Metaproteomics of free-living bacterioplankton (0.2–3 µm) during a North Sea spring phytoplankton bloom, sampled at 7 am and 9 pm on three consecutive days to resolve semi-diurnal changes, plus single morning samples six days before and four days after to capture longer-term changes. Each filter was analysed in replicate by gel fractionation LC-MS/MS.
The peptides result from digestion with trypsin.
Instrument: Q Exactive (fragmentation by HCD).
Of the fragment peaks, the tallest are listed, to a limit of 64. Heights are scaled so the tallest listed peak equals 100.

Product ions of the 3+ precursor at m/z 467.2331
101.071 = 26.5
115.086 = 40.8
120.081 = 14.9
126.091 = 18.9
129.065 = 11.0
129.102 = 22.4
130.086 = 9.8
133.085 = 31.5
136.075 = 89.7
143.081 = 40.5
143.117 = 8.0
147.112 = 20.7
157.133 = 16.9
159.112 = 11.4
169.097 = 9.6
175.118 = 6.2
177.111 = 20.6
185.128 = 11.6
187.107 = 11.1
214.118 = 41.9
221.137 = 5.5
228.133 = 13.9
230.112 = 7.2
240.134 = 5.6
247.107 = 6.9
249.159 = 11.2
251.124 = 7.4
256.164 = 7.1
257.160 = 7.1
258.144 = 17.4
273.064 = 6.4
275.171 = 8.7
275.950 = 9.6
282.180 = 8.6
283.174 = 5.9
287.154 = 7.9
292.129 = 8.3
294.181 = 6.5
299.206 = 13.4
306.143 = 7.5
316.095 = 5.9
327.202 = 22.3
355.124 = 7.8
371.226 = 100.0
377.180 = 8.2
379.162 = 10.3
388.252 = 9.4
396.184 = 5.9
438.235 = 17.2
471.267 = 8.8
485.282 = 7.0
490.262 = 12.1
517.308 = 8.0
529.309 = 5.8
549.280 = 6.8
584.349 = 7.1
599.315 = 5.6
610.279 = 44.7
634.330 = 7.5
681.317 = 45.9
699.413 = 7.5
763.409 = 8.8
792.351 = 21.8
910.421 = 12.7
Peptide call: AAALYTQAGDYQK (99%)
Modified residues: none
Molecular formula: C62H94N16O21
Mass error: -0.3 ppm
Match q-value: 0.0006
Order not fixed by the main ion series: T6-Q7, G9-D10
Peak identities: 147.112: y1 | 275.171: y2 | 438.235: y3 | 610.279: y5 | 681.317: y6 | 910.421: y8 | 143.081: b2 | 214.118: b3 | 327.202: b4 | 490.262: b5 | 129.102: y1-18 | 130.086: y1-17 | 257.160: y2-18 | 258.144: y2-17 | 792.351: y7-17 | 396.184: y7-18^2 | 115.086: a2 | 299.206: a4 | 129.065: internal AG | 157.133: internal AL-28 | 185.128: internal AL | 230.112: internal TQ | 256.164: internal AAL | 292.129: internal YQ | 101.071: immonium Q | 136.075: immonium Y